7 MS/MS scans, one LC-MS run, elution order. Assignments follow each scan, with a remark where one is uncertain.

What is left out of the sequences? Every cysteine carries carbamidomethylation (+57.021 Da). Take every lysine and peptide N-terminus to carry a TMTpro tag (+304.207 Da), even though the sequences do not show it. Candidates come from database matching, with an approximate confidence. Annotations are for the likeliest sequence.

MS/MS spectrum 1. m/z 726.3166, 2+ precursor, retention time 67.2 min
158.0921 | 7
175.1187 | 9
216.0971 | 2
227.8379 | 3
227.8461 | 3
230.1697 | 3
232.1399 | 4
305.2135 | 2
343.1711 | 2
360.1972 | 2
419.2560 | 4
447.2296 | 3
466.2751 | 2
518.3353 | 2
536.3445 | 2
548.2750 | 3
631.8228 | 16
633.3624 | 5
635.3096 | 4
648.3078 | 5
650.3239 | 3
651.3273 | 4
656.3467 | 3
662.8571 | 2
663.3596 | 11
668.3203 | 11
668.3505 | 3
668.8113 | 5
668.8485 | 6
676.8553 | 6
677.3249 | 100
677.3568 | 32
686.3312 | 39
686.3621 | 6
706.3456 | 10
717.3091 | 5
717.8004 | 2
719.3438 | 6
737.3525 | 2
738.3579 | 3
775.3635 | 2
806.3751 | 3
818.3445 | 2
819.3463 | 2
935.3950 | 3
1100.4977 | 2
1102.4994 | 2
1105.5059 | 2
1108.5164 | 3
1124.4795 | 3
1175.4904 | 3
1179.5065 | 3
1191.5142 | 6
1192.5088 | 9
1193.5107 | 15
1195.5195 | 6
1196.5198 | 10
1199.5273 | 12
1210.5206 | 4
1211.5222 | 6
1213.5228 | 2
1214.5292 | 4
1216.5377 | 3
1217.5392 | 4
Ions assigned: 175.1187 -> y1+; 232.1399 -> y2+; 360.1972 -> y3+; 447.2296 -> y4+; 548.2750 -> y5+; 635.3096 -> y6+; 706.3456 -> y7+; 419.2560 -> b1+; 158.0921 -> y1-NH3+; 343.1711 -> y3-NH3+; 775.3635 -> y8-H3PO4+; 935.3950 -> y9-H3PO4+; 648.3078 -> b3-H3PO4+; 719.3438 -> b4-H3PO4+; 806.3751 -> b5-H3PO4+; 677.3249 -> parent-H3PO4++; 717.3091 -> parent-H2O++; 717.8004 -> parent-NH3++; 305.2135 -> tag ion
Call: NCS(+79.97)ASTSQGR
Assignment confidence: 0.99
Other candidates: nothing close
Mods: phosphorylation on S3 | Error: -0.7 ppm | Matched intensity: 39%

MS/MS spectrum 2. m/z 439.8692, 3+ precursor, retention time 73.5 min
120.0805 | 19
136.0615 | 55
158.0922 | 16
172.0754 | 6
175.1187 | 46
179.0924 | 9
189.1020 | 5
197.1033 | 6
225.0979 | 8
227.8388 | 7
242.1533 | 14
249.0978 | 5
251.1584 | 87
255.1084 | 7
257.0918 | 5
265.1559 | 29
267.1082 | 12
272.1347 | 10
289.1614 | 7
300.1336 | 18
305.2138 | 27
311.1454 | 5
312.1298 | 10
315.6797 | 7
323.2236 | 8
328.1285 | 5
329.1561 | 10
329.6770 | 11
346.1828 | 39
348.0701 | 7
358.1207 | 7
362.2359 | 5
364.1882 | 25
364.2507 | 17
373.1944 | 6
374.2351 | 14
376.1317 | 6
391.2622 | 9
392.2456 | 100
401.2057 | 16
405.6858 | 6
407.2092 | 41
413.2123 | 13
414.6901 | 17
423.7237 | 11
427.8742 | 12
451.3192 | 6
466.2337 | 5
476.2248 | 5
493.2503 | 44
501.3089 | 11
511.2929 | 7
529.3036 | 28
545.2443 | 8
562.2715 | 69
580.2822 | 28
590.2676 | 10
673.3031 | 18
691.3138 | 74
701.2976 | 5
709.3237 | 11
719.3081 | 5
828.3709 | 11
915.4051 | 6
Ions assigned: 175.1187 -> y1+; 289.1614 -> y2+; 346.1828 -> y3+; 493.2503 -> y4+; 392.2456 -> b1+; 529.3036 -> b2+; 265.1559 -> b2++; 329.6770 -> b3++; 158.0922 -> y1-NH3+; 272.1347 -> y2-NH3+; 329.1561 -> y3-NH3+; 476.2248 -> y4-NH3+; 562.2715 -> y5-H3PO4+; 691.3138 -> y6-H3PO4+; 828.3709 -> y7-H3PO4+; 414.6901 -> y7-H3PO4++; 511.2929 -> b2-H2O+; 364.1882 -> b4-H3PO4++; 466.2337 -> b6-H3PO4++; 364.2507 -> a1+; 501.3089 -> a2+; 407.2092 -> parent-H3PO4+++; 249.0978 -> internal-HE-H2O; 267.1082 -> internal-HE; 120.0805 -> imm(F); 305.2138 -> tag ion
Call: SHES(+79.97)FGNR
Assignment confidence: 0.99
Other candidates: nothing close
Mods: phosphorylation on S4 | Error: +1.7 ppm | Matched intensity: 59%

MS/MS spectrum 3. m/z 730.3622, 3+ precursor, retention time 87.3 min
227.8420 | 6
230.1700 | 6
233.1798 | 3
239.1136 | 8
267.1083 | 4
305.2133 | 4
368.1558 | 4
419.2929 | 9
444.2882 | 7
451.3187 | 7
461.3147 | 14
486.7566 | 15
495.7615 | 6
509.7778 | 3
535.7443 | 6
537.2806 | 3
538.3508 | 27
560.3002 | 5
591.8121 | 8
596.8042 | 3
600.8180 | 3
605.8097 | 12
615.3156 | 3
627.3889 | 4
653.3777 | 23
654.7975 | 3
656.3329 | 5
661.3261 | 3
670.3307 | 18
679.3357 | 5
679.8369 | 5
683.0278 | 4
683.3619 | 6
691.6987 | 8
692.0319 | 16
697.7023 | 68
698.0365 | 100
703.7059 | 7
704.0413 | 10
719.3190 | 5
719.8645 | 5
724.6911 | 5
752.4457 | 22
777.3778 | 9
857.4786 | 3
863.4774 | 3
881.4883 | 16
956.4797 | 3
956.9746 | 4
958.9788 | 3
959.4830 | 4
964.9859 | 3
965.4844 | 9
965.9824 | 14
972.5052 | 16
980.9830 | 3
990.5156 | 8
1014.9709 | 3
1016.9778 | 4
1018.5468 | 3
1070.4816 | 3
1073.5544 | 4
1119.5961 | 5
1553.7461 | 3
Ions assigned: 451.3187 -> y1+; 538.3508 -> y2+; 653.3777 -> y3+; 752.4457 -> y4+; 881.4883 -> y5+; 1018.5468 -> y6+; 509.7778 -> y6++; 1119.5961 -> y7+; 560.3002 -> y7++; 461.3147 -> b1+; 1070.4816 -> b6+; 535.7443 -> b6++; 654.7975 -> b8++; 719.3190 -> b9++; 863.4774 -> y5-H2O+; 627.3889 -> b3-H3PO4+; 857.4786 -> b5-H3PO4+; 972.5052 -> b6-H3PO4+; 486.7566 -> b6-H3PO4++; 1073.5544 -> b7-H3PO4+; 537.2806 -> b7-H3PO4++; 605.8097 -> b8-H3PO4++; 670.3307 -> b9-H3PO4++; 719.8645 -> b10-H3PO4++; 1553.7461 -> b11-H3PO4+; 777.3778 -> b11-H3PO4++; 697.7023 -> parent-H3PO4+++; 724.6911 -> parent-NH3+++; 239.1136 -> internal-TH; 267.1083 -> internal-HE; 368.1558 -> internal-THE; 305.2133 -> tag ion; 698.0365 -> parent-H3PO4+++ isotope
Call: RPS(+79.97)TEDTHEVDSK
Assignment confidence: 0.85
Other candidates: RPST(+79.97)EDTHEVDSK - 0.15
Localization is not certain.
Mods: phosphorylation on S3 | Error: -0.5 ppm | Matched intensity: 70%

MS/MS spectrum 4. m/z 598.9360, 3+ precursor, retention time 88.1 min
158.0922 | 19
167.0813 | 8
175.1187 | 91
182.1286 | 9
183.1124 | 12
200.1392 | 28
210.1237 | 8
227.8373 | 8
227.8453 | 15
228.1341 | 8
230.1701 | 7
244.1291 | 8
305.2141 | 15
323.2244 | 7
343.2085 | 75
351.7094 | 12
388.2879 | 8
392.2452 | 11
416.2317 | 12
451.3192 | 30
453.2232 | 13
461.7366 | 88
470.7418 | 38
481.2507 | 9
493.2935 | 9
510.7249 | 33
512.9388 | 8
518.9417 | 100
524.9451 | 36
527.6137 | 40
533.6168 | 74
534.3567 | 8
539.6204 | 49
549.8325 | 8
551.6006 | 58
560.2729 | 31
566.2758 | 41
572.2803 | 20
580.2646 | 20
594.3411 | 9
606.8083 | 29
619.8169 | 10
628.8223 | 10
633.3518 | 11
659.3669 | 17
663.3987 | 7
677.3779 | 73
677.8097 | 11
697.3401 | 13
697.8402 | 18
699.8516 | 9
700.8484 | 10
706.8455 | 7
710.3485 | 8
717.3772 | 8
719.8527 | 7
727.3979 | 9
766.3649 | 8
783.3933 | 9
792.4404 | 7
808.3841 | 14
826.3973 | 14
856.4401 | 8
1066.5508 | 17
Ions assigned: 175.1187 -> y1+; 343.2085 -> y3+; 510.7249 -> y8++; 392.2452 -> b1+; 493.2935 -> b2+; 594.3411 -> b3+; 158.0922 -> y1-NH3+; 461.7366 -> y8-H3PO4++; 677.3779 -> b4-H3PO4+; 677.8097 -> b9-H3PO4++; 566.2758 -> parent-H3PO4+++; 305.2141 -> tag ion
Call: STTT(+79.97)PPRCS(+79.97)PAR
Assignment confidence: 0.98
Other candidates: nothing close
Mods: phosphorylation on T4 and phosphorylation on S9 | Error: +0.2 ppm | Matched intensity: 33%

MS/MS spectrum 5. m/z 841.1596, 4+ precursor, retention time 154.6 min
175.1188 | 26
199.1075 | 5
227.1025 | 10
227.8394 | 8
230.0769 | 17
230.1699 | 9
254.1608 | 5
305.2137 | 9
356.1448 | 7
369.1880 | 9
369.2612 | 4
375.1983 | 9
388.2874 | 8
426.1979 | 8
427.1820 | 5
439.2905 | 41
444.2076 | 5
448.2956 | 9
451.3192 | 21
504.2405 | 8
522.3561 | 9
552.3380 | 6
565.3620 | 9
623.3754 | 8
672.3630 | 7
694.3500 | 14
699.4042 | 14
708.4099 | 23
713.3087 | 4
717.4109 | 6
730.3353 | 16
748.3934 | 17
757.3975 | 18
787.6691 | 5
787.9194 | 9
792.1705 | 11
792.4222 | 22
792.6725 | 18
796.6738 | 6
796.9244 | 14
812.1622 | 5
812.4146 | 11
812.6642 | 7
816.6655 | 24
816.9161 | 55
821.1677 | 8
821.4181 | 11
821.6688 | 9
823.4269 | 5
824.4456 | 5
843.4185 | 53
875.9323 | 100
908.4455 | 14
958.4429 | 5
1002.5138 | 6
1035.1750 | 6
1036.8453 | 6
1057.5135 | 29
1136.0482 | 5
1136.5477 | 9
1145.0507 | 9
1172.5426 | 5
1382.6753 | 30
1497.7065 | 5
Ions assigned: 175.1188 -> y1+; 375.1983 -> y3+; 504.2405 -> y4+; 730.3353 -> y6+; 843.4185 -> y7+; 958.4429 -> y8+; 1057.5135 -> y9+; 1172.5426 -> y10+; 1382.6753 -> y12+; 1497.7065 -> y13+; 875.9323 -> y15++; 369.2612 -> b1++; 672.3630 -> b7++; 713.3087 -> y6-NH3+; 1145.0507 -> y21-H3PO4++; 439.2905 -> b3-H3PO4++; 552.3380 -> b5-H3PO4++; 623.3754 -> b7-H3PO4++; 757.3975 -> b9-H3PO4++; 816.6655 -> parent-H3PO4++++; 199.1075 -> internal-PE-CO; 227.1025 -> internal-PE; 254.1608 -> internal-PR; 356.1448 -> internal-PEE; 369.1880 -> internal-PRD; 427.1820 -> internal-PEEA; 694.3500 -> internal-PRDPID; 305.2137 -> tag ion; 816.9161 -> parent-H3PO4++++ isotope
Call: KAS(+79.97)PEAAST(+79.97)PRDPIDVDLPEEAER
Assignment confidence: 0.95
Other candidates: KAS(+79.97)PEAAS(+79.97)TPRDPIDVDLPEEAER - 0.05
Localization is not certain.
Mods: phosphorylation on S3 and phosphorylation on T9 | Error: -1.3 ppm | Matched intensity: 60%

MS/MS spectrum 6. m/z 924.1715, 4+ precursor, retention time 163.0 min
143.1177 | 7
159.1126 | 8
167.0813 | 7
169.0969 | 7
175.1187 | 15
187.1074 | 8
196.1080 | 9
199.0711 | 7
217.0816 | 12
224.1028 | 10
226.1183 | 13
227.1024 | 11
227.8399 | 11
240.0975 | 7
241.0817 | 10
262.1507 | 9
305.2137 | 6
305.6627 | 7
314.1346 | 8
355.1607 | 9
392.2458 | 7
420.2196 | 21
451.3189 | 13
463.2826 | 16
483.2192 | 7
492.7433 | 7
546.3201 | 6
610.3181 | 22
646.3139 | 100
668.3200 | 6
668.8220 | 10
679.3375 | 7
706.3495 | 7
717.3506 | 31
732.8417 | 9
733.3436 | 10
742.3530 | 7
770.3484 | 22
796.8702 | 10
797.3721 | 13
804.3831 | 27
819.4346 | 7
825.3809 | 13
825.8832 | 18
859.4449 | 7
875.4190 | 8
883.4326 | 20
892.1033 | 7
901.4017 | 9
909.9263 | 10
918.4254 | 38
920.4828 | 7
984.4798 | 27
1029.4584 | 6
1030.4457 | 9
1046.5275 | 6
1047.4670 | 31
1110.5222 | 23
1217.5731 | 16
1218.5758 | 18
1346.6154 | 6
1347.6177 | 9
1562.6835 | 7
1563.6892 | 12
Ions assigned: 175.1187 -> y1+; 262.1507 -> y2+; 420.2196 -> y4+; 646.3139 -> y6+; 717.3506 -> y7+; 804.3831 -> y8+; 918.4254 -> y9+; 1047.4670 -> y10+; 1217.5731 -> y12+; 1346.6154 -> y13+; 392.2458 -> b1+; 463.2826 -> b2+; 610.3181 -> b3+; 770.3484 -> b4+; 883.4326 -> b5+; 984.4798 -> b6+; 901.4017 -> y9-NH3+; 1029.4584 -> y10-H2O+; 1030.4457 -> y10-NH3+; 546.3201 -> b3-CH4SO+; 706.3495 -> b4-CH4SO+; 819.4346 -> b5-CH4SO+; 920.4828 -> b6-CH4SO+; 1110.5222 -> b8-H3PO4+; 742.3530 -> a4+; 159.1126 -> internal-VS-CO; 169.0969 -> internal-AP; 187.1074 -> internal-VS; 199.0711 -> internal-SE-H2O; 217.0816 -> internal-SE; 226.1183 -> internal-PQ; 227.1024 -> internal-PE; 314.1346 -> internal-PES; 355.1607 -> internal-PQE; 483.2192 -> internal-PQEQ; 305.2137 -> tag ion; 1218.5758 -> y12+ isotope; 1347.6177 -> y13+ isotope
Call: SAM(+15.99)CLTGS(+79.97)PQEQGVSVVSEEGLENSAPESASR
Assignment confidence: 0.99
Other candidates: nothing close
Mods: oxidation on M3 and phosphorylation on S8 | Error: +1.7 ppm | Matched intensity: 72%

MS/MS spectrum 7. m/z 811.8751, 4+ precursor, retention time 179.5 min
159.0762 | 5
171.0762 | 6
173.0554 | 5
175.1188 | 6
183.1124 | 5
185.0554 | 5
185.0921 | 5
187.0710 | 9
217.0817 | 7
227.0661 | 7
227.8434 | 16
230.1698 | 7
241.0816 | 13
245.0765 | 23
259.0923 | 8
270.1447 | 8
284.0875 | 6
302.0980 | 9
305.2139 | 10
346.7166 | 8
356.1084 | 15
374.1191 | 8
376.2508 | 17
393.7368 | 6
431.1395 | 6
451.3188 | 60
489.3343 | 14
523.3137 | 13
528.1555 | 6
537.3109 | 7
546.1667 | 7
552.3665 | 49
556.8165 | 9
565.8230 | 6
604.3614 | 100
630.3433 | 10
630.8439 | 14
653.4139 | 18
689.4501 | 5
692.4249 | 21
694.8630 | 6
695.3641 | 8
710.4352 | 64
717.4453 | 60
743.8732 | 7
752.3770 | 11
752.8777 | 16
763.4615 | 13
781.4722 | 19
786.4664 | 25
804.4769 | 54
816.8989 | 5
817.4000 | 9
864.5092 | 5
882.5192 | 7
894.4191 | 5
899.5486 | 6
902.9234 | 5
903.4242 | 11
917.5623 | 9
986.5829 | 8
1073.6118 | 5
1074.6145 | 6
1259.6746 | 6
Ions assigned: 451.3188 -> y1+; 552.3665 -> y2+; 653.4139 -> y3+; 710.4352 -> y4+; 781.4722 -> y5+; 882.5192 -> y6+; 376.2508 -> b1+; 489.3343 -> b2+; 604.3614 -> b3+; 717.4453 -> b4+; 804.4769 -> b5+; 917.5623 -> b6+; 692.4249 -> y4-H2O+; 346.7166 -> y4-H2O++; 763.4615 -> y5-H2O+; 864.5092 -> y6-H2O+; 786.4664 -> b5-H2O+; 899.5486 -> b6-H2O+; 986.5829 -> b7-H3PO4+; 1073.6118 -> b8-H3PO4+; 1259.6746 -> b10-H3PO4+; 689.4501 -> a4+; 159.0762 -> internal-GT; 173.0554 -> internal-GD; 187.0710 -> internal-GE; 217.0817 -> internal-ED-CO; 227.0661 -> internal-ED-H2O; 241.0816 -> internal-EE-H2O; 245.0765 -> internal-ED; 259.0923 -> internal-EE; 284.0875 -> internal-DEG-H2O; 302.0980 -> internal-DEG; 356.1084 -> internal-EED-H2O; 374.1191 -> internal-EED; 431.1395 -> internal-GEED; 305.2139 -> tag ion; 1074.6145 -> b8-H3PO4+ isotope
Call: ALDISLS(+79.97)SGEEDEGDEEDSTAGTTK
Assignment confidence: 0.70
Other candidates: ALDISLSS(+79.97)GEEDEGDEEDSTAGTTK - 0.25
Localization is not certain.

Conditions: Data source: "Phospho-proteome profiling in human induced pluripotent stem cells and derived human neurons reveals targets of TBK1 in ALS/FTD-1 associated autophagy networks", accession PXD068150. Origin (species): Homo sapiens. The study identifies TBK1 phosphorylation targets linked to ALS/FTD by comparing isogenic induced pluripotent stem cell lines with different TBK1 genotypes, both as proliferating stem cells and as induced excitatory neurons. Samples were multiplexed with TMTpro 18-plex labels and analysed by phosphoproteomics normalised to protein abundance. Recorded for this sample: method: TMTpro 18-plex, Orbitrap HCD MS2. Protease for the digest: trypsin. The data were collected using HCD fragmentation.